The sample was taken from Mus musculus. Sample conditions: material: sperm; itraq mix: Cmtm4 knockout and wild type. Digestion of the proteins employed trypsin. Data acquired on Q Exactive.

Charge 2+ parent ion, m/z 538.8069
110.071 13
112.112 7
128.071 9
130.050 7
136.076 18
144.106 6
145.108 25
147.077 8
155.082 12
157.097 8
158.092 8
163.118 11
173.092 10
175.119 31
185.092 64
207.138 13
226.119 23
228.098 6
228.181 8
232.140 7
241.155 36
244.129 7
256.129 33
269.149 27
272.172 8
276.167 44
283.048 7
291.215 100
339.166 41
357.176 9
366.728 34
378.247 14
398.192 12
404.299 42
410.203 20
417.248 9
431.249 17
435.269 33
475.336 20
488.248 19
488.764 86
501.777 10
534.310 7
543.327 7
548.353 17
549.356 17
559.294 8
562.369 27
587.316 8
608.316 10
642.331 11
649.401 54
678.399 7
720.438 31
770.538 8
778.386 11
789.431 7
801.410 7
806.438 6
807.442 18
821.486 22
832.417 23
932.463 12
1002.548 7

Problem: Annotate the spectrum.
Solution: 291.215 (y1 +K[+144.1021]), 404.299 (y2 +L), 475.336 (y3 +A), 562.369 (y4 +S), 649.401 (y5 +S), 720.438 (y6 +A), 821.486 (y7 +T), 185.092 (b2 +[+42.0106]-AA), 256.129 (b3 +A), 357.176 (b4 +T), 339.166 (b4-H2O), 410.203 (b5-H2O), 157.097 (a2), 226.119 (internal AAT-H2O), 244.129 (internal AAT), 145.108 (cleaved tag)

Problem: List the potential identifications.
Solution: [+42.0106]-AAATASSALK[+144.1021]
Conf.: 99%

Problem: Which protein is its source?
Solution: Conserved oligomeric Golgi complex subunit 1 (Cog1, Q9Z160), residues 2 to 11; number of other genes with the same peptide: 1.

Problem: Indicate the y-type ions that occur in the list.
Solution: y1, y2, y3, y4, y5, y6 and y7.

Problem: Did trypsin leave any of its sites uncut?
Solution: Missed sites: 0.

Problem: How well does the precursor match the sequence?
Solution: The error is -0.3 ppm relative to the theoretical m/z of 538.8070.